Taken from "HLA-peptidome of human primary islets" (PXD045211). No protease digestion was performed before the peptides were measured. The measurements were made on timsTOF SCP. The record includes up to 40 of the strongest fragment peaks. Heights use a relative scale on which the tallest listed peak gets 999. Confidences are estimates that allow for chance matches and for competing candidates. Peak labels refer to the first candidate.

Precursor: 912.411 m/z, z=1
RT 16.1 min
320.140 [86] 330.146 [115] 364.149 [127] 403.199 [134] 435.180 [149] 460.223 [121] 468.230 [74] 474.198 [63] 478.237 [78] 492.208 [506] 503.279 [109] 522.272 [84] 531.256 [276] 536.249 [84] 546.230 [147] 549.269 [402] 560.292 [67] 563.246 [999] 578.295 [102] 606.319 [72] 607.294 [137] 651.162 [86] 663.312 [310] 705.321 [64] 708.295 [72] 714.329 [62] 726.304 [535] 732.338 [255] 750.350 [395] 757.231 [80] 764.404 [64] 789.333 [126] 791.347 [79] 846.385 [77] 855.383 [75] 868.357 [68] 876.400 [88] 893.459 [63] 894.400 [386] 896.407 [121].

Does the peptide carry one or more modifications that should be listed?
No, nothing to report.

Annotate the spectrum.
364.149 → y(5)
435.180 → y(6)
460.223 → b(5)-H2O
474.198 → y(7)-H2O
478.237 → b(5)
492.208 → y(7)
531.256 → b(6)-H2O
549.269 → b(6)
563.246 → y(8)
663.312 → b(8)
708.295 → y(9)-H2O
726.304 → y(9)
732.338 → b(9)-H2O
750.350 → b(9)
894.400 → p-H2O

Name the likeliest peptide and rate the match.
{"SVYAGAGGSGS": 0.99}

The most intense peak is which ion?
Peak at m/z 563.246, assigned y(8): the last 8 residues (AGAGGSGS), charge 1+.